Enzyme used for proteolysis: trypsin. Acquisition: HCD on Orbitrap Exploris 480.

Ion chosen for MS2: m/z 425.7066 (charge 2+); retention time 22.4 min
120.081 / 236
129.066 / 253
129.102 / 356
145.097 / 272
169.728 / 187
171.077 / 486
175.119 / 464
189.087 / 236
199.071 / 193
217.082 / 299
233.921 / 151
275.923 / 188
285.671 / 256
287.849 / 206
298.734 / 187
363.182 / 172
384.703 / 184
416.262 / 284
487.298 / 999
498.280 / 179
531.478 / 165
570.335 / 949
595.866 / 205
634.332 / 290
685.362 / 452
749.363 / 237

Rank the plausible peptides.
#1 TDM[+15.9949]AQIR, 99%

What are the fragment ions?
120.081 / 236 [unassigned]
129.066 / 253 [unassigned]
129.102 / 356 [unassigned]
145.097 / 272 [unassigned]
169.728 / 187 [unassigned]
171.077 / 486 [unassigned]
175.119 / 464 [y1]
189.087 / 236 [a2]
199.071 / 193 [b2-H2O]
217.082 / 299 [b2]
233.921 / 151 [unassigned]
275.923 / 188 [unassigned]
285.671 / 256 [unassigned]
287.849 / 206 [unassigned]
298.734 / 187 [unassigned]
363.182 / 172 [unassigned]
384.703 / 184 [unassigned]
416.262 / 284 [y3]
487.298 / 999 [y4]
498.280 / 179 [unassigned]
531.478 / 165 [unassigned]
570.335 / 949 [y5-CH4SO]
595.866 / 205 [unassigned]
634.332 / 290 [y5]
685.362 / 452 [y6-CH4SO]
749.363 / 237 [y6]

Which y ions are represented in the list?
y1, y3, y4, y5 and y6.

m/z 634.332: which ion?
Ion: y5. m/z: 634.332. Corresponds to the last 5 residues (MAQIR), charge 1+.

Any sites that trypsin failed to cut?
There are none.